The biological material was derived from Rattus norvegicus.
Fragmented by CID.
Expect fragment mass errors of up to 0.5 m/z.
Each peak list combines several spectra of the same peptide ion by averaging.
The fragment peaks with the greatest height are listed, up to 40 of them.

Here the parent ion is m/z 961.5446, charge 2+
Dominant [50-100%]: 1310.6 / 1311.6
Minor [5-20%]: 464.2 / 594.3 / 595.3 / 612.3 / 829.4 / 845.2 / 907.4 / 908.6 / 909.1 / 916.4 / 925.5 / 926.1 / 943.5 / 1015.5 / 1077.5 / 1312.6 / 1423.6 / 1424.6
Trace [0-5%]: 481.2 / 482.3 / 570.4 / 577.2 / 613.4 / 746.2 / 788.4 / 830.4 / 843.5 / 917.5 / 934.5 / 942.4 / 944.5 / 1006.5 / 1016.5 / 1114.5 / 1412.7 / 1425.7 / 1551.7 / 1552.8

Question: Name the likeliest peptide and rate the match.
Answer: SLGLQIPVVVQSMYIFK [0.99]

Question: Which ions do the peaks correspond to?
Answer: 481.2 b5-H2O | 482.3 b5-NH3 | 570.4 y4 | 594.3 b6-H2O | 612.3 b6 | 613.4 b6 13C | 788.4 y6 | 907.4 b9 | 916.4 y7 | 917.5 y7 13C | 1006.5 b10 | 1015.5 y8 | 1016.5 y8 13C | 1114.5 y9 | 1310.6 y11 | 1311.6 y11 13C | 1423.6 y12 | 1424.6 y12 13C | 1551.7 y13 | 1552.8 y13 13C

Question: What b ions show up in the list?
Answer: b6, b9 and b10.

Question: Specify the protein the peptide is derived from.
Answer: Phytanoyl-CoA dioxygenase domain-containing protein 1 (Phyhd1, Q5BJP9), residues 129 to 145.